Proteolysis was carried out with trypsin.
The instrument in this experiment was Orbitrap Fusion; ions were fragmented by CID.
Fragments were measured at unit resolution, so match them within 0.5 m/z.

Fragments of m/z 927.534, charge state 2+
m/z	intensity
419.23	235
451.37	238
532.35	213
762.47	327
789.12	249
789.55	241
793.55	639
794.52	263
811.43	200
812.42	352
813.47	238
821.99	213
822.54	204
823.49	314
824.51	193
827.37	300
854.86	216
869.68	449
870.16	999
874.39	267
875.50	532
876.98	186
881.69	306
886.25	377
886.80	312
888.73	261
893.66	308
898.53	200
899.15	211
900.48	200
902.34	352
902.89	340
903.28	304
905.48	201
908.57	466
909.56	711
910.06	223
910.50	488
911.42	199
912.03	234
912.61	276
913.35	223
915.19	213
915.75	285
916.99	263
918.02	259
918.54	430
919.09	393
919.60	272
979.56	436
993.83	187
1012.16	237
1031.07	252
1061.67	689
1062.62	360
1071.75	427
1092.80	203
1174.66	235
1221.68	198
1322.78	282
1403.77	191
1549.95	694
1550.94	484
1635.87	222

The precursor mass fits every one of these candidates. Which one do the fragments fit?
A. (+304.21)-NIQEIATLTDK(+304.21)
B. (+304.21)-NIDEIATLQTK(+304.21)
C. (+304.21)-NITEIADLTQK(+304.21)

The answer is C. Matched b and y ions: 8 for A, 8 for B and 14 for C.

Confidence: high, 99%
Fragment matches:
b1: 419.23
y1: 451.37
b2: 532.35
b4: 762.47
y4: 793.55
y4 iso1: 794.52
b5: 875.50
y5: 908.57
precursor-H2O^2+: 918.54
y6: 979.56
b7: 1061.67
b7 iso1: 1062.62
y7: 1092.80
b8: 1174.66
y8: 1221.68
y9: 1322.78
b10: 1403.77